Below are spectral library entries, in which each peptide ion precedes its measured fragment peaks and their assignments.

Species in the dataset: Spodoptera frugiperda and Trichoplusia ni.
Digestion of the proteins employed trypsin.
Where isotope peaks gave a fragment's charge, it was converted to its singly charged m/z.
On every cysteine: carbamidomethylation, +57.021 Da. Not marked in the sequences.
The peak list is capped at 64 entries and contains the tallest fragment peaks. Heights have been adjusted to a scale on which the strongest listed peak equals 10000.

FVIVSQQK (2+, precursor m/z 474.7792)
<peaks>
(120.081,4946) (imm. F)
(129.102,353) (y(1)-18)
(130.086,142) (y(1)-17)
(136.076,206)
(147.113,264) (y(1))
(178.235,117)
(185.165,1135) (internal-VI-28)
(213.160,753) (internal-VI)
(216.098,496) (internal-SQ)
(219.149,8350) (a(2))
(240.135,195)
(247.144,3459) (b(2))
(254.150,199)
(257.161,331) (y(2)-18)
(258.145,811) (y(2)-17)
(275.140,131)
(275.172,1198) (y(2))
(332.193,146)
(344.156,607) (internal-SQQ)
(360.230,469) (b(3))
(385.220,378) (y(3)-18)
(386.204,555) (y(3)-17)
(403.233,354) (y(3))
(406.206,223)
(428.249,211) (internal-IVSQ)
(443.226,240) (internal-VSQQ)
(445.278,209)
(455.227,142)
(477.242,251)
(490.262,4807) (y(4))
(556.310,321)
(571.315,297) (y(5)-18)
(589.331,4622) (y(5))
(685.393,356) (y(6)-17)
(702.415,10000) (y(6))
(801.484,1207) (y(7))
</peaks>
Assignment confidence: 99%

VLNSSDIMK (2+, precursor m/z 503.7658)
<peaks>
(120.081,178)
(129.102,596) (y(1)-18)
(130.086,196) (y(1)-17)
(136.076,208)
(147.113,454) (y(1))
(149.045,1438)
(150.046,185)
(167.056,2612)
(168.056,335)
(175.119,423)
(185.165,4651) (a(2))
(202.082,293) (internal-NS)
(213.160,1213) (b(2))
(228.135,271) (internal-LN)
(239.095,1119)
(240.096,340)
(271.177,161)
(278.153,886) (y(2))
(281.051,528)
(299.061,10000)
(344.976,2279)
(359.028,2212)
(386.132,206)
(387.116,197)
(389.252,752)
(391.239,491) (y(3))
(403.183,223) (internal-SSDI)
(404.141,1290) (internal-NSSD)
(415.036,4285)
(486.264,156)
(487.250,239)
(489.233,359)
(490.302,354)
(499.213,173)
(500.202,284)
(506.266,368) (y(4))
(517.227,506)
(547.292,165)
(593.299,583) (y(5))
(617.314,315)
(644.348,311)
(680.328,1914) (y(6))
(776.356,314) (y(7)-18)
(777.349,1356) (y(7)-17)
(794.372,8594) (y(7))
(890.431,518) (y(8)-17)
(894.406,193)
(907.456,2321) (y(8))
(1039.531,161)
</peaks>
Assignment confidence: 99%

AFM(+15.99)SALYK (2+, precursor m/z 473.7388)
<peaks>
(120.081,6743) (imm. F)
(129.102,1425) (y(1)-18)
(130.086,1234) (y(1)-17)
(136.075,1176) (imm. Y)
(147.113,1886) (y(1))
(159.076,247) (internal-SA)
(173.128,1471)
(175.119,1558)
(183.113,521)
(191.118,10000) (a(2))
(201.124,434)
(205.001,224)
(213.087,1423)
(214.087,1466)
(219.113,1653) (b(2))
(231.112,279)
(235.074,1203) (internal-M(+15.99)S)
(254.149,400) (internal-SAL-18)
(262.333,237)
(272.160,1158) (internal-SAL)
(292.165,352) (y(2)-18)
(306.113,1187) (internal-M(+15.99)SA)
(310.176,3201) (y(2))
(332.687,424)
(345.013,281)
(355.197,472)
(355.684,306) (y(6)-18(2+))
(359.205,404)
(360.158,302)
(366.147,346) (b(3))
(406.222,566) (y(7)-64(2+))
(419.199,414) (internal-M(+15.99)SAL)
(423.263,1359) (y(3))
(438.219,1090) (y(7)(2+))
(446.280,325)
(476.227,1240)
(494.298,551) (y(4))
(518.262,346)
(529.932,291)
(559.353,580)
(581.332,4456) (y(5))
(605.271,1027)
(664.364,6167) (y(6)-64)
(676.305,1993)
(716.358,1022)
(728.366,8335) (y(6))
(747.343,4421)
(834.378,4885)
(875.440,431) (y(7))
(921.503,353)
</peaks>
Assignment confidence: 99%